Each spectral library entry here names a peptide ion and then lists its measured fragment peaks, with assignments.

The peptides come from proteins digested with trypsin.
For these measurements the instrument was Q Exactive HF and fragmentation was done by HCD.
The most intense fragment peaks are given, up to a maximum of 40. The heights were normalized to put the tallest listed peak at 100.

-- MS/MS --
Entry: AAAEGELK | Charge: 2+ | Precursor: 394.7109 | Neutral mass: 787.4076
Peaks
129.066/8
129.102/19 [y1-H2O]
130.086/14 [y1-NH3]
143.081/64 [b2]
147.076/10
147.113/29 [y1]
155.081/5
158.092/4
169.097/5
173.092/12 [internal-AE-CO]
175.118/4
187.071/8 [internal-EG]
201.087/16 [internal-AE]
214.118/6 [b3]
226.082/4
242.186/6 [y2-H2O]
243.134/4 [internal-EL]
258.108/9 [internal-AEG]
260.197/47 [y2]
289.161/9
298.104/6 [internal-EGE-H2O]
300.155/6 [internal-GEL]
316.114/11 [internal-EGE]
359.156/5
369.141/4
371.229/4 [y3-H2O]
387.151/19 [internal-AEGE]
389.240/4 [y3]
436.230/4
437.236/5
446.260/48 [y4]
472.224/6
500.236/5
505.251/10
506.255/20
531.315/4
557.292/12 [y5-H2O]
575.302/44 [y5]
646.340/100 [y6]
717.376/25 [y7]
ID confidence: 0.99

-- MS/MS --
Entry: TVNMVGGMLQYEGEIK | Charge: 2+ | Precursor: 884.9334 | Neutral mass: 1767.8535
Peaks
147.112/13 [y1]
169.732/10
170.092/14
173.128/58 [a2]
183.149/13
201.123/45 [b2]
215.138/12
218.095/26 [internal-NM-CO]
229.118/14
246.090/37 [internal-NM]
315.166/88 [b3]
340.185/10
345.160/26 [internal-VNM]
358.209/20
370.208/22
376.129/10
406.194/20
418.217/10
428.199/13 [b4-H2O]
446.207/21 [b4]
446.263/26 [y4]
486.307/13
575.301/14 [y5]
576.302/28
689.383/14
720.917/16
738.371/28 [y6]
802.458/15
866.421/16 [y7]
979.507/21 [y8]
1030.603/18
1101.660/12
1130.639/20
1167.576/13 [y10]
1168.570/20
1224.594/100 [y11]
1231.687/12
1323.655/24 [y12]
1440.809/15
1686.753/12
ID confidence: 0.99

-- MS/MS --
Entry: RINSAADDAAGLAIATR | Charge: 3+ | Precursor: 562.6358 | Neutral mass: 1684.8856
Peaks
143.117/8
159.076/9 [internal-SA]
175.118/18 [y1]
187.071/7 [internal-AD]
231.058/8
242.149/8 [internal-AGL]
276.166/12 [y2]
302.098/15 [internal-ADD]
313.186/7 [internal-AAGL]
330.176/8 [y3-NH3]
347.202/31 [y3]
448.719/9 [b9-H2O^2]
457.252/7
457.721/18 [b9^2]
460.287/56 [y4]
471.271/11 [b4]
496.195/9
521.251/13
525.291/7
528.294/11
531.324/96 [y5]
542.305/30 [b5]
568.266/6
592.287/9
595.262/14
596.268/16
613.343/20 [b6]
643.319/13 [y14-NH3^2]
644.411/23 [y6]
701.430/99 [y7]
707.319/10
708.320/11
728.373/21 [b7]
772.467/42 [y8]
843.393/100 [b8]
914.429/31 [b9]
983.477/7
985.479/11 [b10]
1042.490/81 [b11]
1295.297/7
ID confidence: 0.99

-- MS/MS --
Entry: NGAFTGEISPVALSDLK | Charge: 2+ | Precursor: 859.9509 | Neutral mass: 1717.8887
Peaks
120.081/27 [imm(F)]
172.072/46 [b2]
184.072/6
215.113/17 [a3]
225.099/6 [b3-H2O]
226.083/15 [b3-NH3]
243.109/100 [b3]
243.133/7 [internal-EI]
249.123/13 [internal-FT]
260.197/18 [y2]
309.119/6
327.130/6
355.198/12 [internal-SPVA]
387.190/7 [internal-GEIS]
390.176/9 [b4]
402.175/6
435.189/8 [internal-FTGE]
462.256/26 [y4]
468.285/13 [internal-PVALS]
575.341/12 [y5]
583.311/14 [internal-PVALSD]
632.277/7
646.378/34 [y6]
659.279/7 [b7-H2O]
660.269/7 [b7-NH3]
670.345/16
767.444/6
842.499/51 [y8]
911.525/6 [y9-H2O]
929.532/63 [y9]
969.491/7
1042.615/28 [y10]
1153.633/6
1171.659/15 [y11]
1228.680/43 [y12]
1229.675/45 [y12 M+1]
1329.722/41 [y13]
1330.722/46 [y13 M+1]
1476.786/13 [y14]
1477.791/17 [y14 M+1]
ID confidence: 0.99

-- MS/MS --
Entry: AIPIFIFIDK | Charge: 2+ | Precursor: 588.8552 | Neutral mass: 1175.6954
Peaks
120.081/17 [imm(F)]
120.647/6
129.102/6 [y1-H2O]
130.086/6 [y1-NH3]
147.113/12 [y1]
156.748/6
157.134/47 [a2]
166.822/6
183.149/93 [internal-IP-CO]
185.128/11 [b2]
211.143/34 [internal-IP]
221.623/6
225.714/8
233.165/15 [internal-IF-CO]
261.160/25 [internal-IF]
262.140/21 [y2]
358.213/34 [internal-PIF]
375.225/17 [y3]
376.188/11 [internal-FID]
408.230/22 [internal-FIF]
454.348/6
471.298/8 [internal-IPIF]
496.799/9 [y8^2]
521.314/9 [internal-IFIF]
522.294/30 [y4]
609.010/8
618.368/11 [internal-PIFIF]
635.378/21 [y5]
636.362/7
685.046/8
782.445/100 [y6]
873.070/8
895.532/22 [y7]
992.589/24 [y8]
ID confidence: 0.99